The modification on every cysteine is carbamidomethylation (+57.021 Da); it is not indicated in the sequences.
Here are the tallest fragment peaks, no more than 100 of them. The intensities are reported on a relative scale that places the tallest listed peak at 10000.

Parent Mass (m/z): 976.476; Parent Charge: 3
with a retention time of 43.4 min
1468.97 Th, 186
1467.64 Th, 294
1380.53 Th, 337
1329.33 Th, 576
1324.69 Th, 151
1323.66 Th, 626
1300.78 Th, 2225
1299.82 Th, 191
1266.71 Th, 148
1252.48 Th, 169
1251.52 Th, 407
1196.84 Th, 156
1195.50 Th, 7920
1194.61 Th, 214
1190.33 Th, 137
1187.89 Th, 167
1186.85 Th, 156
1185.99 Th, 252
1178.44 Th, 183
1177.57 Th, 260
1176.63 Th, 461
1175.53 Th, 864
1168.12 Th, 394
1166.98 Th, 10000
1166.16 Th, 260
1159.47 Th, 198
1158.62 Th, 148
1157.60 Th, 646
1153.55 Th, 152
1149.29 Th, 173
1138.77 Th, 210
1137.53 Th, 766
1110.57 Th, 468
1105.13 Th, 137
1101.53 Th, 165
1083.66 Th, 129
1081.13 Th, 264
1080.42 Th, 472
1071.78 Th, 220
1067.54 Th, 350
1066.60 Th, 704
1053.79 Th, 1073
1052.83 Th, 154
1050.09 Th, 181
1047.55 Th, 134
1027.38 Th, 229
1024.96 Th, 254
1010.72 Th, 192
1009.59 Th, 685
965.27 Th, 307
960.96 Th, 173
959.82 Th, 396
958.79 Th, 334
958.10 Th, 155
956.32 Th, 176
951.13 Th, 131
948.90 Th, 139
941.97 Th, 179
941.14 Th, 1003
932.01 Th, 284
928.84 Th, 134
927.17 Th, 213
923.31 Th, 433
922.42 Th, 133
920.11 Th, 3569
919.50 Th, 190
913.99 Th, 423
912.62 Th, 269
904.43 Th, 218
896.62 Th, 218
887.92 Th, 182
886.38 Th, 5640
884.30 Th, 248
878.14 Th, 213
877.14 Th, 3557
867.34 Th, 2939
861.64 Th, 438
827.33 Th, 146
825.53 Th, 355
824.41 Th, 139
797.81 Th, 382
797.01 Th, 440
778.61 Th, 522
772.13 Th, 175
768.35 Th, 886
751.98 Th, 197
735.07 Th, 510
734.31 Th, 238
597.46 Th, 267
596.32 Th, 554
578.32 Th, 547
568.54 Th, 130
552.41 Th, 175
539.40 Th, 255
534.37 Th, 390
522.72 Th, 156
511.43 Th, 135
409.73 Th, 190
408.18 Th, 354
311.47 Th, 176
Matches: {"GLTGPIGP(ox)P(ox)GPAGAP(ox)GDKGEAGP(ox)SGPP(ox)GPTGAR": 0.30}
Fragment assignments: 1166.98 -> y26(2+), 1195.50 -> y27(2+), 886.38 -> y30(3+), 920.11 -> y31(3+), 877.14 -> y19(2+), 867.34 -> y29(3+), 1053.79 -> y24(2+), 941.14 -> y21(2+), 768.35 -> y8, 1175.53 -> b14, 596.32 -> b7, 578.32 -> b7-H2O, 1080.42 -> b25(2+), 1176.63 -> b14+i, 1251.52 -> y28(2+), 825.53 -> y9, 408.18 -> b5-H2O, 1467.64 -> y16, 597.46 -> b7+i, 539.40 -> b6, 1024.96 -> y23(2+)

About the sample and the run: This sample is of Mus musculus origin. Recorded for this sample: strain: C57BL/6J; material: soleus muscle; treatment: hypergravity. Peptides were generated by digestion with trypsin. Measured on LTQ Orbitrap Elite. Fragments were measured at unit resolution, so match them within 0.5 m/z.